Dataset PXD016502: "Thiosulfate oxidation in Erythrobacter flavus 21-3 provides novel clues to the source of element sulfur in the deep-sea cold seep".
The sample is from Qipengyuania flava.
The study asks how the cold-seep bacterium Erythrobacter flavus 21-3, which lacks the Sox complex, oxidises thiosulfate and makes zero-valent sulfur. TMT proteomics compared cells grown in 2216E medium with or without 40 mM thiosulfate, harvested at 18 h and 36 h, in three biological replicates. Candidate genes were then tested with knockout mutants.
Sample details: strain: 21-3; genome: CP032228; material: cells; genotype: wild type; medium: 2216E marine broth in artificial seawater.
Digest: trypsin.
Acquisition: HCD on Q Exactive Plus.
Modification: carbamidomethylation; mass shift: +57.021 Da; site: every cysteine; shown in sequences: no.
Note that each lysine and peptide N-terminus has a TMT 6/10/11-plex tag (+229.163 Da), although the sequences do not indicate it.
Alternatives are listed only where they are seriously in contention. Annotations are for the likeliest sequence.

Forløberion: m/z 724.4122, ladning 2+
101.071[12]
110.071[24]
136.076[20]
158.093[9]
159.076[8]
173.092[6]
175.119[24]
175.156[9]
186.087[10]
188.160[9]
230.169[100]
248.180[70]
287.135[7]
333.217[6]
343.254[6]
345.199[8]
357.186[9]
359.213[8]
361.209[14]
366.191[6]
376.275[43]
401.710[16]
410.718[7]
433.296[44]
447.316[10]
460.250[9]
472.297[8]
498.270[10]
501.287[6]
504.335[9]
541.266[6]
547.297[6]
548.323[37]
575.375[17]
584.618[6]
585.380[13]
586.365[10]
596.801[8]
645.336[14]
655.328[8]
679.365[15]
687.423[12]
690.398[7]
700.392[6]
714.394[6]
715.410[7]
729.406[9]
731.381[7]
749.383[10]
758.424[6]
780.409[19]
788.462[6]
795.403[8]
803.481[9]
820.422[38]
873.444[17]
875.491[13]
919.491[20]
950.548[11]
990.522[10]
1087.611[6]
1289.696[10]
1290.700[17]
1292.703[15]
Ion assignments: 376.275 -> y1, 447.316 -> y2, 575.375 -> y3, 690.398 -> y4, 803.481 -> y5, 950.548 -> y6, 1087.611 -> y7, 361.209 -> b1, 498.270 -> b2, 645.336 -> b3, 758.424 -> b4, 873.444 -> b5, 333.217 -> a1, 715.410 -> prec-H2O 2+, 101.071 -> Q immonium, 110.071 -> H immonium, 230.169 -> whole tag
Proposed peptides:
  MHFLDQAK | 0.99
Modifications: only the fixed ones
Formula: C60[13C]8H108N14[15N]2O16S
Theoretical neutral mass: 1446.8059 Da
Backbone bonds with an ion: 7 of 7
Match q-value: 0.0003
Source protein: GTPase Obg (obg, A0A3T1CKJ9)
Taxon: Qipengyuania flava
Measured neutral mass: 1446.810 Da
Stretches of unproven order: none